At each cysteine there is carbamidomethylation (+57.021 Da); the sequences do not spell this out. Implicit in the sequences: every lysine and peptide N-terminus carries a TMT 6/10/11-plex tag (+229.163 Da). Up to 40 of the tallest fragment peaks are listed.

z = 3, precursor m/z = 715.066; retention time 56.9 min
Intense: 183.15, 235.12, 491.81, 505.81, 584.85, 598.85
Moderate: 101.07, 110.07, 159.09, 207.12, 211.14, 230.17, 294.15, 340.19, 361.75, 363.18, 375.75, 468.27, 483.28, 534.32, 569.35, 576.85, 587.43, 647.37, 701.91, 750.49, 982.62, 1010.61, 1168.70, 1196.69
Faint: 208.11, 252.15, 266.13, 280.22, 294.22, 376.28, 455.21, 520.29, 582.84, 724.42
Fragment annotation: {"587.43": "b1", "294.22": "b1++", "750.49": "b2", "375.75": "b2++", "1010.61": "b4", "505.81": "b4++", "1196.69": "b5", "598.85": "b5++", "647.37": "b6++", "982.62": "a4", "1168.70": "a5", "183.15": "internal PI-CO", "207.12": "internal PH-CO", "211.14": "internal PI", "235.12": "internal PH", "266.13": "internal HQ", "340.19": "internal PIE", "363.18": "internal PHQ", "101.07": "immonium Q", "110.07": "immonium H", "159.09": "immonium W", "230.17": "whole tag"}
Top hit: KYPYWPHQPIENL - 90%
Intensity explained: 70%; Bonds covered: 5 of 12; Taxon: Mus musculus; Observed mass: 2142.176 Da; Order not fixed by the main ion series: P3-Y4, H7-L13

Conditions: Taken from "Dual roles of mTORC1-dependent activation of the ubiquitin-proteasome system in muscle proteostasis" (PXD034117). The material is from Mus musculus. Digestion of the proteins employed trypsin. Mass spectrometer: Q Exactive HF.